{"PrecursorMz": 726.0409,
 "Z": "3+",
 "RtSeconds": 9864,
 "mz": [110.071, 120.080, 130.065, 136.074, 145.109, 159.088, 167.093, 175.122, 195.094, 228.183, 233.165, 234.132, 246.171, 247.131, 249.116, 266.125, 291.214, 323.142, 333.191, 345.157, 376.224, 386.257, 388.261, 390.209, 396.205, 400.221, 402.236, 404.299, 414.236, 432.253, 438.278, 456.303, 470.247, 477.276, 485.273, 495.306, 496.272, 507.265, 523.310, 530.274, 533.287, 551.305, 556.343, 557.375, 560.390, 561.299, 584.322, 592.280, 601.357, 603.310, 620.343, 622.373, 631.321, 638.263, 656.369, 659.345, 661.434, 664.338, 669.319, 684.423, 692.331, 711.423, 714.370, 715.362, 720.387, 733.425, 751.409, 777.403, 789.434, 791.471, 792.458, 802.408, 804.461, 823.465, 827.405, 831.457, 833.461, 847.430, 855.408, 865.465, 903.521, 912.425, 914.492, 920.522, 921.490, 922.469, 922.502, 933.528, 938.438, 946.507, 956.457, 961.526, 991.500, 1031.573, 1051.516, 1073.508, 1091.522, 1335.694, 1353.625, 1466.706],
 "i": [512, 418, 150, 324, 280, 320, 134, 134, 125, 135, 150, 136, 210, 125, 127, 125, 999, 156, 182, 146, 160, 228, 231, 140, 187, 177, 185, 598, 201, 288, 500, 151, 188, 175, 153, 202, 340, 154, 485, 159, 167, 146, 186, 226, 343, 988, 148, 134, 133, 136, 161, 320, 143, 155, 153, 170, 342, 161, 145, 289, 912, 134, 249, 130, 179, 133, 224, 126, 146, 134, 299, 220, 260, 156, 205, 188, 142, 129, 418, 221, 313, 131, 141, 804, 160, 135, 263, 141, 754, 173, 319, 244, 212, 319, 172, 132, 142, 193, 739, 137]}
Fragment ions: 291.214 = y1 +K[+144.1021], 404.299 = y2 +L, 560.390 = y4 +GV, 661.434 = y5 +T, 922.469 = y14++, 333.191 = b2 +[+144.1021]-TS, 432.253 = b3 +V, 561.299 = b4 +E, 692.331 = b5 +M, 855.408 = b6 +Y, 956.457 = b7 +T, 903.521 = y7-H2O, 938.438 = b7-H2O, 1051.516 = b8-H2O, 827.405 = a6, 136.074 = immonium Y, 145.109 = intact tag
Putative IDs:
* [+144.1021]-TSVEMYTIWEMTGVLK[+144.1021] | 0.99
Elemental formula: C93[13C]6H158N20[15N]2O28S2; Error: -8.8 ppm; Observed mass: 2175.101 Da; Residues whose order the peaks leave open: T1-S2, I8-M11, G13-V14

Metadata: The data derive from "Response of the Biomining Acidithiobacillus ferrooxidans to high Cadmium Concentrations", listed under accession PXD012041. Source organism: Acidithiobacillus ferrooxidans ATCC 53993. Sample details: strain: ATCC 53993; material: cells; itraq mix: control (114), adapted to 100 mM CdSO4 (115), 60 min shock in 75 mM CdSO4 (116). Cleavage enzyme: trypsin. Run on TripleTOF 5600.